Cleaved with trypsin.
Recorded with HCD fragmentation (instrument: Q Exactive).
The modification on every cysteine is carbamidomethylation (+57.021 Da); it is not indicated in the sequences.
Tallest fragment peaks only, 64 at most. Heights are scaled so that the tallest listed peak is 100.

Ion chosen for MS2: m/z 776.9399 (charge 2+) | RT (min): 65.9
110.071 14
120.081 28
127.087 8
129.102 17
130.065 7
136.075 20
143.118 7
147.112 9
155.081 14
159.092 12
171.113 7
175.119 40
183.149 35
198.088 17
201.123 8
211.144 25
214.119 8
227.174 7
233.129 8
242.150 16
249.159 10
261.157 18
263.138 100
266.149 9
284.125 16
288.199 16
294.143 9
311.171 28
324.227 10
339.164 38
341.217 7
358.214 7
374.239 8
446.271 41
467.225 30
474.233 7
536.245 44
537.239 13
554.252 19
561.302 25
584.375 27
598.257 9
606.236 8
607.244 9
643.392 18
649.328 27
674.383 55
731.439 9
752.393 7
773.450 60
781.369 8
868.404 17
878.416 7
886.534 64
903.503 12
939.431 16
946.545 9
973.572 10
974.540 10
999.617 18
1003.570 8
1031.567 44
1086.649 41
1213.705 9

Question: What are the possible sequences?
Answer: [Gln->pyro-Glu]-QNLQSLLVIDSALR, firm

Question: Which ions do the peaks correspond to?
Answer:
y1	175.119
y2	288.199
y4	446.271
y5	561.302
y6	674.383
y7	773.450
y8	886.534
y9	999.617
y10	1086.649
b3	339.164
b4	467.225
b5	554.252
b5-H2O	536.245
b6-H2O	649.328
a2	198.088
a3	311.171
int. SL	201.123
int. LL	227.174
int. LQ	242.150

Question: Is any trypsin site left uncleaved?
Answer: Missed cleavages: none.

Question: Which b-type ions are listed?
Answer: b3, b4 and b5.

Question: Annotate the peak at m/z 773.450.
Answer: m/z 773.450: y7, the last 7 residues (VIDSALR), charge 1+.